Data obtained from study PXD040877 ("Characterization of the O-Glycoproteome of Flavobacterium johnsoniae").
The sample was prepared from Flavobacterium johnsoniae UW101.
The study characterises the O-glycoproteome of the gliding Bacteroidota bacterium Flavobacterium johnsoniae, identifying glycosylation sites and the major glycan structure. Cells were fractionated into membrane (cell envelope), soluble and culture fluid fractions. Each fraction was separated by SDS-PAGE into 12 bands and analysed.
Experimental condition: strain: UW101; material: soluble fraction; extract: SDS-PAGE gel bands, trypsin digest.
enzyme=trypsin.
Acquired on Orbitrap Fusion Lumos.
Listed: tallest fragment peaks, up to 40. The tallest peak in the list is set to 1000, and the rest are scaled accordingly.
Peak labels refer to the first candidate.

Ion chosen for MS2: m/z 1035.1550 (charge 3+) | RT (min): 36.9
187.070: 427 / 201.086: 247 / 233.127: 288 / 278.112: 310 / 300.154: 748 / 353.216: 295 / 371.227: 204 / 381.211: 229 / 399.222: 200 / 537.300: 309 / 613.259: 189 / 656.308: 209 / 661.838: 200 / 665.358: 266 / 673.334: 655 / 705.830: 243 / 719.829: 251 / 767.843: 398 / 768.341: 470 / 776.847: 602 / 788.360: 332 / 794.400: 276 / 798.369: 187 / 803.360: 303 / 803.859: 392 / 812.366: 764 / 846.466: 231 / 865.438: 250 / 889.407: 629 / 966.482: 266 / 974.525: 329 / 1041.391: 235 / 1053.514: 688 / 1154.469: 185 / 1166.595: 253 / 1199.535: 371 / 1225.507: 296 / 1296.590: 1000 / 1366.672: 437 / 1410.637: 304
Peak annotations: 1296.590 y10; 673.334 y5; 889.407 y7; 1199.535 y9; 788.360 y6; 974.525 b8; 1410.637 y11; 846.466 b7; 656.308 y5-NH3; 661.838 b11^2
Best hit: KLNEFTIQYNAEIENPYFTDQQQNR
Reliability: 90%
Modified residues: none
Molecular formula: C137H203N37O46
Calculated monoisotopic mass: 3102.4683 Da
Mass error: -8.1 ppm
Intensity explained: 29%
Bonds covered: 9 of 24
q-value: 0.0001
From protein: DUF3857 domain-containing protein (Fjoh_1568, A5FJM6)
Protein positions: 517-541
Measured neutral mass: 3102.443 Da
Stretches of unproven order: K1-I7, Y9-A11, E12-E14, Y17-F18, Q21-R25